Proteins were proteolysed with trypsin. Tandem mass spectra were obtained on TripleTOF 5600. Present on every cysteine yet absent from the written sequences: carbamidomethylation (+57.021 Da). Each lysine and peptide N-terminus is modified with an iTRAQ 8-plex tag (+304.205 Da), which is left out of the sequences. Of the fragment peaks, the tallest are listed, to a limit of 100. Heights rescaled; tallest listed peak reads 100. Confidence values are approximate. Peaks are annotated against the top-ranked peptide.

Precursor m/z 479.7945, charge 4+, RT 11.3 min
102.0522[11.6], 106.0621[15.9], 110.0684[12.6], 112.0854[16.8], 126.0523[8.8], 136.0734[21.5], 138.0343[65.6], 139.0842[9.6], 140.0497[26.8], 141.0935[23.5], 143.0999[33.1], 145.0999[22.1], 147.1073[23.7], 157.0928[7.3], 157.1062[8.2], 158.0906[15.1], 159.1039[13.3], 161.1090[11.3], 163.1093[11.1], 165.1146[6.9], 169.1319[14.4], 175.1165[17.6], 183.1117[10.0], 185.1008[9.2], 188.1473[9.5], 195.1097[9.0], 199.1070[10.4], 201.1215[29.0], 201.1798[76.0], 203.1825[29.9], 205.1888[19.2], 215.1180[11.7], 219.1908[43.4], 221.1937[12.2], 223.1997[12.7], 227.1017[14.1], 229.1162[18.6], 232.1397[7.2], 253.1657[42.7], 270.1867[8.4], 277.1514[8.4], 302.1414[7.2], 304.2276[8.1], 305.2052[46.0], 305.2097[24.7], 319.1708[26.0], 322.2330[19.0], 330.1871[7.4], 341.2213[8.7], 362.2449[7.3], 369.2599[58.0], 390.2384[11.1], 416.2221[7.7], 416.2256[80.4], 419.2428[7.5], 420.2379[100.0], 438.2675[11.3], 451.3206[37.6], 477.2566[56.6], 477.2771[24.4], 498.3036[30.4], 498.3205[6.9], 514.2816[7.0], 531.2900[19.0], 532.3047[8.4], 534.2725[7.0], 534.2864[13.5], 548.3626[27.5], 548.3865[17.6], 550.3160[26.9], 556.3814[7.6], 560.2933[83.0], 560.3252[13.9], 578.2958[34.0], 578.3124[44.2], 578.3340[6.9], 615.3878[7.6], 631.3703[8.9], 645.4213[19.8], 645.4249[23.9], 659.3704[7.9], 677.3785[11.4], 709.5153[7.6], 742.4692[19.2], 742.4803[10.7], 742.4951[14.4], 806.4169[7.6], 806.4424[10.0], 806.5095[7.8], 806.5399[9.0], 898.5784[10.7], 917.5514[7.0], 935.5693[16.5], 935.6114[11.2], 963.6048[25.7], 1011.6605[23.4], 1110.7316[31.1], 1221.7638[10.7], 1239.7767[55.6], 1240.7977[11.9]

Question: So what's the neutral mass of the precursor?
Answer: Multiplying (m/z − 1.00728) by 4 gives a neutral mass of 1915.149 Da.

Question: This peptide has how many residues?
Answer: Residues: 12.

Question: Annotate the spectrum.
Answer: {"451.32": "y_1+", "548.36": "y_2+", "645.42": "y_3+", "742.48": "y_4+", "898.58": "y_5+", "1011.66": "y_6+", "1110.73": "y_7+", "1239.78": "y_8+", "420.24": "b_1+", "477.26": "b_2+", "578.31": "b_3+", "677.38": "b_4+", "806.42": "b_5+", "1221.76": "y_8-H2O+", "560.29": "b_3-H2O+", "659.37": "b_4-H2O+", "550.32": "a_3+", "369.26": "VLR internal", "498.30": "EVLR internal", "112.09": "immonium R-NH3"}

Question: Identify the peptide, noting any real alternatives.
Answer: DGTVEVLRPPPK
Confidence in the match: 99%